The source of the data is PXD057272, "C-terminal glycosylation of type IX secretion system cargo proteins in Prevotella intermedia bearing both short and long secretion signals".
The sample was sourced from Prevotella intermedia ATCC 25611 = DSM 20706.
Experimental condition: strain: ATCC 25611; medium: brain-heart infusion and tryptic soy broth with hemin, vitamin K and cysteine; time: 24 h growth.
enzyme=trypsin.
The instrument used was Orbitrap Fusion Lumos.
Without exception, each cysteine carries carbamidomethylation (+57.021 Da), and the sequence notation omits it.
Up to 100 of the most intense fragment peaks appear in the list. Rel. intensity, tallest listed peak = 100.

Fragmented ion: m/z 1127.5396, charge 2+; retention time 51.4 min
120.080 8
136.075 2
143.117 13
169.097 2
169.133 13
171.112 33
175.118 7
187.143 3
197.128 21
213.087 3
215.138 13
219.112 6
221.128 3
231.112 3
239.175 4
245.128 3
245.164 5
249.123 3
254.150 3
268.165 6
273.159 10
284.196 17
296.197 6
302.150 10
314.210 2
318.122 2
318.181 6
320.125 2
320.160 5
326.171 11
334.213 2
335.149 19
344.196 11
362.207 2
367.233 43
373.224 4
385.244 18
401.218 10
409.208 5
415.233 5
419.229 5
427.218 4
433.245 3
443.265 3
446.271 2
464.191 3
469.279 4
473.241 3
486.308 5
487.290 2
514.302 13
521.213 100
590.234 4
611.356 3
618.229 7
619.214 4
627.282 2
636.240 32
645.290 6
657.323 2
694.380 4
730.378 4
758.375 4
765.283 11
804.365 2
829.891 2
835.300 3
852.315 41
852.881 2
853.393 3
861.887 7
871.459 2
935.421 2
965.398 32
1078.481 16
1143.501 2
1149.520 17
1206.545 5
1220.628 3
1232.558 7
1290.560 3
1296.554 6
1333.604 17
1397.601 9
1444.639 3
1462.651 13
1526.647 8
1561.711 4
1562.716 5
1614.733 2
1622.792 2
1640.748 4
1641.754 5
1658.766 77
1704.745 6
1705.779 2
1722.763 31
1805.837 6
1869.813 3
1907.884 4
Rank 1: AVLTFPVETM(+15.99)ALLSEN(+0.98)GECR
Confidence: near certain
Other contenders: nothing close
PTMs: oxidation on M10 and deamidation on N16; Precursor error: -0.5 ppm; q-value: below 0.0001; Order not fixed by the main ion series: A1-V2, P6-V7
Peak assignments: {"120.080": "imm(F)", "143.117": "a2", "169.133": "int. PV-CO", "171.112": "b2", "175.118": "y1", "187.143": "int. LT-CO", "197.128": "int. PV", "215.138": "int. LT", "221.128": "int. TF-CO", "231.112": "int. TF-H2O", "245.128": "int. FP", "249.123": "int. TF", "284.196": "b3", "296.197": "int. VLT-H2O", "314.210": "int. VLT", "318.122": "y2-NH3", "320.125": "int. TM(+15.99)A", "326.171": "int. PVE", "335.149": "y2", "344.196": "int. FPV", "362.207": "int. LTF", "367.233": "b4-H2O", "385.244": "b4", "427.218": "int. PVET", "464.191": "y3", "473.241": "int. FPVE", "514.302": "b5-H2O", "521.213": "y4", "611.356": "b6-H2O", "618.229": "y5-H2O", "619.214": "y5-NH3", "636.240": "y5", "645.290": "int. PVETM(+15.99)A", "765.283": "y6", "829.891": "y15-CH4SO 2+", "852.315": "y7", "852.881": "y15-H2O 2+", "861.887": "y15 2+", "935.421": "y16 2+", "965.398": "y8", "1078.481": "y9", "1149.520": "y10", "1232.558": "y11-CH4SO", "1296.554": "y11", "1333.604": "y12-CH4SO", "1397.601": "y12", "1462.651": "y13-CH4SO", "1526.647": "y13", "1561.711": "y14-CH4SO", "1562.716": "y14-CH4SO M+1", "1658.766": "y15-CH4SO", "1704.745": "y15-H2O", "1722.763": "y15", "1805.837": "y16-CH4SO"}